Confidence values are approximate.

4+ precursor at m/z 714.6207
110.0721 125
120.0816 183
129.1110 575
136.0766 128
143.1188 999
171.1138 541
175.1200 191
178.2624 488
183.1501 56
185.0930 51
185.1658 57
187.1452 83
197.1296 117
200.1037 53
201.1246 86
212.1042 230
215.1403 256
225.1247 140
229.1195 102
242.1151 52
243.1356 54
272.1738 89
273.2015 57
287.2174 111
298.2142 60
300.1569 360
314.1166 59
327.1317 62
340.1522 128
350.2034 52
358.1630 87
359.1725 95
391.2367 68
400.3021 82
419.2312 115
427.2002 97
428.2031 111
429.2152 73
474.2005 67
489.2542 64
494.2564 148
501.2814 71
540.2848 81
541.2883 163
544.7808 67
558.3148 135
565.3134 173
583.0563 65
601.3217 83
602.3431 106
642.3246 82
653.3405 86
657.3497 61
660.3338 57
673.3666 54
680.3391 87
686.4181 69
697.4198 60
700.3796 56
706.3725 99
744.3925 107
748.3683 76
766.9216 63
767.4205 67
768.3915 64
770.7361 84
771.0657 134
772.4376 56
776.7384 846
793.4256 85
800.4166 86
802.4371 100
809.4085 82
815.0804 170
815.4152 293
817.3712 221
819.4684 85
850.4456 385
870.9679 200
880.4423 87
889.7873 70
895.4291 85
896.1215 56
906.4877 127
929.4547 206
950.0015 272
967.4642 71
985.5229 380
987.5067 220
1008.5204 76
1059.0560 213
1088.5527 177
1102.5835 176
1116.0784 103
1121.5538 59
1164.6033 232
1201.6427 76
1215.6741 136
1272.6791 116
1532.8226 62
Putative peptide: AVELDPNFASAHAFLALTHGLDYLNR
P(correct): 99%
Runners-up: none
Modified residues: none | Calculated mass: 2854.4402 Da | Mass error: +4.7 ppm | Explained intensity: 63% | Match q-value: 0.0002 | From protein: Probable adenylate cyclase protein (RHE_PE00177, Q2K0G8) | Organism: Rhizobium etli | Precursor neutral mass: 2854.454 Da | Order not fixed by the main ion series: A1-V2, F14-L15, Y23-N25
Peak annotations: 110.0721: H immonium; 120.0816: F immonium; 136.0766: Y immonium; 143.1188: a2+; 171.1138: b2+; 175.1200: y1+; 187.1452: internal LT-CO; 197.1296: internal LT-H2O; 201.1246: internal VE-CO; 212.1042: internal PN; 215.1403: internal LT; 225.1247: internal EL-H2O; 229.1195: internal VE; 243.1356: internal EL; 298.2142: internal LAL; 300.1569: b3+; 327.1317: internal DPN; 340.1522: internal ELD-H2O; 358.1630: internal ELD; 359.1725: internal PNF; 474.2005: internal DPNF; 494.2564: y8++; 544.7808: y9++; 565.3134: y4+; 601.3217: y10++; 657.3497: y18+++; 680.3391: y5+; 706.3725: y19+++; 744.3925: y20+++; 766.9216: y13++; 767.4205: y13++ isotope; 776.7384: y21+++; 793.4256: y6+; 802.4371: y14++; 815.0804: y22+++; 815.4152: y22+++ isotope; 850.4456: y7+; 870.9679: y15++; 906.4877: y16++; 950.0015: y17++; 985.5229: y18++; 987.5067: y8+; 1059.0560: y19++; 1088.5527: y9+; 1116.0784: y20++; 1164.6033: y21++; 1201.6427: y10+; 1272.6791: y11+; 1532.8226: y13+

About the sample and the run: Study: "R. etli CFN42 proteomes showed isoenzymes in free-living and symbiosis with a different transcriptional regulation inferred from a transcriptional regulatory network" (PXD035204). The sample material stems from Rhizobium etli CFN 42. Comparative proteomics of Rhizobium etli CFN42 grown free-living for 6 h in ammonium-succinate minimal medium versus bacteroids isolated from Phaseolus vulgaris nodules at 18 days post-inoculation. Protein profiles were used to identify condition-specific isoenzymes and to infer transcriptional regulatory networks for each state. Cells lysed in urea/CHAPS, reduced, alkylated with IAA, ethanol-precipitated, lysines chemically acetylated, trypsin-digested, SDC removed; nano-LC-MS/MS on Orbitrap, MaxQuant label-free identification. Sample conditions: strain: CFN42; material: bacteroids from root nodules; setting: symbiosis with Phaseolus vulgaris; time: 18 days post-inoculation. Digestion protease: trypsin. Mass spectrometer: LTQ. Fragmentation method: HCD.